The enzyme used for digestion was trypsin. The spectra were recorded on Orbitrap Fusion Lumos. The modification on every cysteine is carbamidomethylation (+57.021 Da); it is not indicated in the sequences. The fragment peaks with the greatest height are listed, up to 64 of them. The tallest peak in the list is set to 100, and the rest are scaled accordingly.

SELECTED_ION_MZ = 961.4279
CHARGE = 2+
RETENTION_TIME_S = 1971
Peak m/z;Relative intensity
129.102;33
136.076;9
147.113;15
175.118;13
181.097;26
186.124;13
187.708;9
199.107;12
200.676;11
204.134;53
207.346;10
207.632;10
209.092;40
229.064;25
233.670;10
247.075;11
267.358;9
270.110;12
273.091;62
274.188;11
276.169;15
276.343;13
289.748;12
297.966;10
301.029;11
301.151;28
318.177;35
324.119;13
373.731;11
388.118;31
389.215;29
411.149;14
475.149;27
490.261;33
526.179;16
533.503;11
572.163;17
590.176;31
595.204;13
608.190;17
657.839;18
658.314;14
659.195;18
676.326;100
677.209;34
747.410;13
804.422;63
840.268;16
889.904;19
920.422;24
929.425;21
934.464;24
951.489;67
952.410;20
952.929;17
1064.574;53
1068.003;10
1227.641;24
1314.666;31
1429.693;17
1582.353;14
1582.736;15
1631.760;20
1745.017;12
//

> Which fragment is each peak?
y1+ at 147.113, y2+ at 204.134, y3+ at 318.177, y4+ at 389.215, y5+ at 490.261, y7+ at 676.326, y8+ at 804.422, y9+ at 951.489, y10+ at 1064.574, y11+ at 1227.641, y12+ at 1314.666, y12++ at 657.839, b5+ at 608.190, y1-H2O+ at 129.102, y2-H2O+ at 186.124, y3-NH3+ at 301.151, y7-H2O+ at 658.314, y9-NH3+ at 934.464, b5-H2O+ at 590.176, b6-H2O+ at 677.209, b7-H2O+ at 840.268, parent-CH4SO++ at 929.425, internal FK at 276.169, immonium Y at 136.076

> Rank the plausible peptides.
* TM(+15.99)DDESYLFKGETANGK (95%)

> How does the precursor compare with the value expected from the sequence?
Theory gives m/z 961.4278; the error is then +0.1 ppm.